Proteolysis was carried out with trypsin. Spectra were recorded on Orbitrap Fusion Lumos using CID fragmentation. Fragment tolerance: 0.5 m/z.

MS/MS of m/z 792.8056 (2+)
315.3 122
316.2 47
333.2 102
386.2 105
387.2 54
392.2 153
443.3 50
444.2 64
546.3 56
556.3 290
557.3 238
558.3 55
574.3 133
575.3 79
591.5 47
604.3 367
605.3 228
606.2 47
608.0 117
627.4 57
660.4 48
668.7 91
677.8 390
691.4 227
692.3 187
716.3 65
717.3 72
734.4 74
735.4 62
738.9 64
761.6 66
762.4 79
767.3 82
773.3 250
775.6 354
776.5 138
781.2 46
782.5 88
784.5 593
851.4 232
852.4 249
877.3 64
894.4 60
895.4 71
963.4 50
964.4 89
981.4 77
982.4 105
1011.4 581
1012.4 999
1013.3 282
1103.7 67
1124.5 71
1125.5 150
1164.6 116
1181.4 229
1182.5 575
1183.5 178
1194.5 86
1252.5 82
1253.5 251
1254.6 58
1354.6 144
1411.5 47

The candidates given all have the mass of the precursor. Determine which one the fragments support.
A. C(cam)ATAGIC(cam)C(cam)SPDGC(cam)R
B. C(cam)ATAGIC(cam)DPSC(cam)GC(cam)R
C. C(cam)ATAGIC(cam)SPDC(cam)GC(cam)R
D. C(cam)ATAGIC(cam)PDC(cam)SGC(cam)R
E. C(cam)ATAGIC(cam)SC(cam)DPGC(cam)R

A, which is C(cam)ATAGIC(cam)C(cam)SPDGC(cam)R. b and y ion matches: 14 for A, 10 for B, 10 for C, 10 for D and 12 for E.

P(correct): 99%
Explained peaks: {"y8": 1011.4, "y5": 604.3, "b6-H2O": 556.3, "y7": 851.4, "y10": 1181.4, "y6": 691.4, "y3": 392.2, "b6": 574.3, "b3-H2O": 315.3, "y10-NH3": 1164.6, "b4-H2O": 386.2, "b3": 333.2, "y11": 1252.5, "b9": 981.4, "b7": 734.4, "b7-NH3": 717.3, "y9": 1124.5, "b7-H2O": 716.3, "b5-NH3": 444.2, "b8-NH3": 877.3, "b8": 894.4, "a6": 546.3, "b5-H2O": 443.3, "b9-H2O": 963.4, "y10++": 591.5}